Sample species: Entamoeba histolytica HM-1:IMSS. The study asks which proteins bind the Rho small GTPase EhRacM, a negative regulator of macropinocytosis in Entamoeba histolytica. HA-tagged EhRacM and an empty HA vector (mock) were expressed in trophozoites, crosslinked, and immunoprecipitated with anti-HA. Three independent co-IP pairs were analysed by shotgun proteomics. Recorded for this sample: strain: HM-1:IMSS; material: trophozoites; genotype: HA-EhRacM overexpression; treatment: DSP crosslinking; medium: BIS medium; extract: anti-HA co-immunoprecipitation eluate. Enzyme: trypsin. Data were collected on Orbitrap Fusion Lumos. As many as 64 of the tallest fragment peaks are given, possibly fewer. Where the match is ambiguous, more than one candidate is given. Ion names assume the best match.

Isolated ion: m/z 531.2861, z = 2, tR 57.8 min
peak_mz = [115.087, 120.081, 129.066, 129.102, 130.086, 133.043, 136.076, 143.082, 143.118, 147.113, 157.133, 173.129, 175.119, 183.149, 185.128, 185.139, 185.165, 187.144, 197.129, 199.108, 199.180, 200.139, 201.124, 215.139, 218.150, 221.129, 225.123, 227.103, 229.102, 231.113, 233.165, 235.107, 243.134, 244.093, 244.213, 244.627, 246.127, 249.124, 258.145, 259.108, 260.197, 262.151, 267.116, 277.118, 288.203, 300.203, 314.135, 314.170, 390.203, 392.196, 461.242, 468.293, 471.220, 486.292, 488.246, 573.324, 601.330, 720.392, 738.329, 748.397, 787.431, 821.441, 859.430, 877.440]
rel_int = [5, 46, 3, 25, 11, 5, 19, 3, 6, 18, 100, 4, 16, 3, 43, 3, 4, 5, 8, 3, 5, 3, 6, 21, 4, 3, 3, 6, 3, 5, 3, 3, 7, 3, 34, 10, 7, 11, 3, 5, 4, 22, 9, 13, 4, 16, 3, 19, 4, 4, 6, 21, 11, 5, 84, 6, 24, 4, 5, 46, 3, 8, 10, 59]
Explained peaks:
y1 +R 175.119
y2 +S 262.151
y4 +PE 488.246
y4^2+ 244.627
y5 +I 601.330
y6 +F 748.397
y7 +E 877.440
b2 +AI 185.128
b3 +E 314.170
b4 +F 461.242
y4-NH3 471.220
y7-H2O 859.430
a2 157.133
int PE-CO 199.108
int IE-CO 215.139
int IE-H2O 225.123
int PE 227.103
int IE 243.134
int EF-CO 249.124
int EF-H2O 259.108
int EF 277.118
int PES 314.135
int IEF 390.203
immonium F 120.081
Candidates: {"AIEFIPESR": "confident, 99%"}
Elemental formula: C48H76N12O15 | Calculated monoisotopic mass: 1060.5553 Da | Error: +2.2 ppm | Share of listed intensity explained: 66% | Backbone bonds with an ion: 6 of 8 | Protein match: Pumilio family RNA-binding protein (EHI_026330, C4M5U9) | Residues: 266-274 | Neutral mass: 1060.558 Da